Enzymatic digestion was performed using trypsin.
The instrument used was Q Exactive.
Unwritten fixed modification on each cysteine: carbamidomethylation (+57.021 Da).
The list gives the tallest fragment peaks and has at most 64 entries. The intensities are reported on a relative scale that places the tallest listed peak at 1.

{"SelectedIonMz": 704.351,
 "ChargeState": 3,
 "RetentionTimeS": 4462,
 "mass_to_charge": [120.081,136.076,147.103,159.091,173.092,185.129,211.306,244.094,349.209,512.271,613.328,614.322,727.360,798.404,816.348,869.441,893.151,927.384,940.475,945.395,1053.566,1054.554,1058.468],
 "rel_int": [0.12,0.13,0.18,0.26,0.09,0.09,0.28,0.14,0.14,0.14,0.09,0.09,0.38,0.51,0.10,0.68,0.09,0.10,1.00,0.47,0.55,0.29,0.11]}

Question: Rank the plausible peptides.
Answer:
  ATWDEVNEIIAAANTYTTK, secure

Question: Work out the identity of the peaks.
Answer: 136.076 [imm(Y)], 159.091 [imm(W)], 173.092 [b2], 185.129 [int(IA)], 244.094 [int(NE)], 349.209 [y3], 512.271 [y4], 613.328 [y5], 727.360 [y6], 798.404 [y7], 816.348 [b7], 869.441 [y8], 927.384 [b8-H2O], 940.475 [y9], 945.395 [b8], 1053.566 [y10], 1058.468 [b9]

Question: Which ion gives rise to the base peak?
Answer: m/z 940.475 represents y9, namely the last 9 residues (AAANTYTTK), charge 1+.

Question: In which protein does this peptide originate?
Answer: nitrate reductase (quinone) (narG, Q577B4), residues 161 to 179.

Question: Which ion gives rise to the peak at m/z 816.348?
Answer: You are looking at b7 at m/z 816.348, which corresponds to the first 7 residues (ATWDEVN), charge 1+.

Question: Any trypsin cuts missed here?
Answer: No missed sites.